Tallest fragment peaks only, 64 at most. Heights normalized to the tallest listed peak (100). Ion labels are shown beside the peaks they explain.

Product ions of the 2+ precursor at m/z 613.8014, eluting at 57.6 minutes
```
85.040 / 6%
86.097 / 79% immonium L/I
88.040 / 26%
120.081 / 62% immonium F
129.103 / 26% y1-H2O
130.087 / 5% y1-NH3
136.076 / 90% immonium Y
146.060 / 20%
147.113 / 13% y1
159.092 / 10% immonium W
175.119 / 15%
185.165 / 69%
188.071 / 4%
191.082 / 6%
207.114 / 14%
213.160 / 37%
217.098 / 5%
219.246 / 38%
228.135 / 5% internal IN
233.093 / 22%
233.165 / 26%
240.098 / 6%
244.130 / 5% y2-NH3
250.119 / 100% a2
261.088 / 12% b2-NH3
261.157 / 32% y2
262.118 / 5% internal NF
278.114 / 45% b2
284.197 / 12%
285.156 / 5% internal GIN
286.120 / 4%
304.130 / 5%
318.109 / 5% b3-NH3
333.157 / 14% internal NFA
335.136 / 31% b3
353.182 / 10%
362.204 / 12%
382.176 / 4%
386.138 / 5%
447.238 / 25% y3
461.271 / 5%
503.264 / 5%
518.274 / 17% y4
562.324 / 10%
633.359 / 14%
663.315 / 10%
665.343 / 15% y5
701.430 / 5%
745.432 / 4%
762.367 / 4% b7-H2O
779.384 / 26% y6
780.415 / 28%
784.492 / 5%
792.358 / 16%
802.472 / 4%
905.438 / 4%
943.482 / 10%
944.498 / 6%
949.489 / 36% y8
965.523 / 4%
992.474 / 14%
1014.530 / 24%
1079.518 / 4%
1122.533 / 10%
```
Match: NYGINFAWNK
Estimated confidence: 99%
Modifications: none
Calculated monoisotopic mass: 1225.5880 Da
Mass error: +0.2 ppm
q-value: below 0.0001
Protein match: NADH dehydrogenase [ubiquinone] iron-sulfur protein 4, mitochondrial (ND-18, Q9VWI0)
Organism: Drosophila melanogaster
Measured neutral mass: 1225.588 Da
Order not shown by the fragments: N1-Y2
Likely co-fragmented peptide: VIAYFATVGASK [z=2] - b2 213.16, b3 284.20, y4 362.20, y5 461.27, y6 562.32, y7 633.36, y10 1014.53

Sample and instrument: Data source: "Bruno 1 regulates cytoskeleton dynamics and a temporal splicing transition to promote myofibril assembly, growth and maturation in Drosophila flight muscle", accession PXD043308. This one is from Drosophila melanogaster. Sample conditions: material: flight muscle. Protease: trypsin. MS instrument: Q Exactive HF | fragmentation: HCD.